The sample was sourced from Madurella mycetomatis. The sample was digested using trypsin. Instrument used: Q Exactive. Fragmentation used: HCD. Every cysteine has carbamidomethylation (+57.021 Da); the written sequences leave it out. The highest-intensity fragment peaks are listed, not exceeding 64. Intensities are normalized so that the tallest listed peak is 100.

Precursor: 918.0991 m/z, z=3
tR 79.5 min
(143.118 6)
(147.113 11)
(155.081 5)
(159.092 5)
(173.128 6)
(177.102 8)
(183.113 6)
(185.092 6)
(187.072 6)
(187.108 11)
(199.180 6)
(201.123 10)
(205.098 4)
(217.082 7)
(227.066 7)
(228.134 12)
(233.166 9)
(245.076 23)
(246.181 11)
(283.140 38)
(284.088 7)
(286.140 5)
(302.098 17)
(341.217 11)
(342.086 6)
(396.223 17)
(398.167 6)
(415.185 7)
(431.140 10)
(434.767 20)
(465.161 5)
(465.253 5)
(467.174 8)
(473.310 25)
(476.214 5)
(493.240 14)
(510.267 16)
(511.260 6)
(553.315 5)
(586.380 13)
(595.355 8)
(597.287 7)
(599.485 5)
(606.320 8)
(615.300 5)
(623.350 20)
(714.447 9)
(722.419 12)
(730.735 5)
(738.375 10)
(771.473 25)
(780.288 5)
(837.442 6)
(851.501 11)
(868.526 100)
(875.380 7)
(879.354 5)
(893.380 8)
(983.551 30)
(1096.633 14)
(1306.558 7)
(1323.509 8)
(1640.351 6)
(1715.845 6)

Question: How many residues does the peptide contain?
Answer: Its length is 25 residues.

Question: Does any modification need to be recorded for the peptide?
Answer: No modifications to list.

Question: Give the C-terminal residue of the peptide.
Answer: The residue is lysine (K).

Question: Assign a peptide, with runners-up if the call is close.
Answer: ISIGDEYDADEDEGFIDPGQINLVK
P(correct): 0.99

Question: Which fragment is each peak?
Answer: 868.526 [y8] | 283.140 [int PGQ] | 983.551 [y9] | 771.473 [y7] | 473.310 [y4] | 245.076 [int DE] | 623.350 [int PGQINL] | 434.767 [y8^2+] | 302.098 [int GDE] | 396.223 [int PGQI] | 510.267 [int PGQIN] | 1096.633 [y10] | 228.134 [int IN] | 341.217 [int INL] | 851.501 [y8-NH3] | 246.181 [y2] | 147.113 [y1] | 201.123 [b2] | 431.140 [int DADE] | 714.447 [y6] | 1323.509 [b12] | 893.380 [b8] | 177.102 [int GF-CO] | 227.066 [int DE-H2O] | 284.088 [int GDE-H2O] | 217.082 [int DE-CO] | 415.185 [int IGDE] | 597.287 [b6-H2O] | 875.380 [b8-H2O] | 398.167 [int DPGQ] | 187.072 [int DA] | 173.128 [a2] | 183.113 [b2-H2O] | 286.140 [int IGD] | 465.161 [int GDEY] | 155.081 [int PG] | 615.300 [b6] | 205.098 [int GF]